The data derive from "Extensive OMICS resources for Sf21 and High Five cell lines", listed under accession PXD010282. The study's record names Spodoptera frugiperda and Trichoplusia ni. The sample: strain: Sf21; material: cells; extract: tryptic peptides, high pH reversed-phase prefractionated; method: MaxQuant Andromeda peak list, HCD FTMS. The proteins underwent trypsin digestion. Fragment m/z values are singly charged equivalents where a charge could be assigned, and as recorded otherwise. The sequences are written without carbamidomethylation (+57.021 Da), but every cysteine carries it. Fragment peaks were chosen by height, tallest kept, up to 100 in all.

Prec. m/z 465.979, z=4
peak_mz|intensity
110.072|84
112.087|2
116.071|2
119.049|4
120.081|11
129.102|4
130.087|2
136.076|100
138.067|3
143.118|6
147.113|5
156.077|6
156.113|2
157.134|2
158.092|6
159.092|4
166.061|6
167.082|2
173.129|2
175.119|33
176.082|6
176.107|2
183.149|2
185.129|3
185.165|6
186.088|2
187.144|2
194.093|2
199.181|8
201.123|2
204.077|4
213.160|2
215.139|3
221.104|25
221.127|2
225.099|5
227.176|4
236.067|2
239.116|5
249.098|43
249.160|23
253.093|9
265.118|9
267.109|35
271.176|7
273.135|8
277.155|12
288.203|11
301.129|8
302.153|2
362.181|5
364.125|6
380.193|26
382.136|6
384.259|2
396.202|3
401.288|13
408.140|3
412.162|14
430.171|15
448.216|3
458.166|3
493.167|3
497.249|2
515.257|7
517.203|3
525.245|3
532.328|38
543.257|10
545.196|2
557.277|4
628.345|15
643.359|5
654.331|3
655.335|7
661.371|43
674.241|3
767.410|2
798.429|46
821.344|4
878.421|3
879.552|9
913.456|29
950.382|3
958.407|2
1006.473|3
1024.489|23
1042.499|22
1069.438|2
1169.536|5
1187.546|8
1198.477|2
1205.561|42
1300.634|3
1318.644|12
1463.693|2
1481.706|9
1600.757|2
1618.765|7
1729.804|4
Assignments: [(175.119, "y1"), (288.203, "y2"), (401.288, "y3"), (532.328, "y4"), (661.371, "y5"), (798.429, "y6"), (913.456, "y7"), (1042.499, "y8"), (1205.561, "y9"), (1318.644, "y10"), (1481.706, "y11"), (1618.765, "y12"), (380.193, "b3"), (543.257, "b4"), (158.092, "y1-NH3"), (271.176, "y2-NH3"), (384.259, "y3-NH3"), (643.359, "y5-H2O"), (1024.489, "y8-H2O"), (1187.546, "y9-H2O"), (1300.634, "y10-H2O"), (1463.693, "y11-H2O"), (1600.757, "y12-H2O"), (1729.804, "y13-H2O"), (362.181, "b3-H2O"), (215.139, "a2"), (515.257, "a4"), (199.181, "int(LL-CO)"), (225.099, "int(DH-CO)"), (227.176, "int(LL)"), (239.116, "int(EH-CO)"), (249.098, "int(EH-H2O)"), (249.160, "int(YL-CO)"), (253.093, "int(DH)"), (267.109, "int(EH)"), (273.135, "int(HY-CO)"), (277.155, "int(YL)"), (301.129, "int(HY)"), (364.125, "int(EDH-H2O)"), (382.136, "int(EDH)"), (408.140, "int(YED)"), (412.162, "int(EHY-H2O)"), (430.171, "int(EHY)"), (545.196, "int(YEDH)"), (110.072, "H immonium"), (112.087, "R-NH3 immonium"), (136.076, "Y immonium")]
Proposed sequence: IEHYLYEDHEMLLR (99%)
Modifications: none
Formula: C84H125N21O25S
Intensity explained: 78%
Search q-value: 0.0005
Observed mass: 1859.887 Da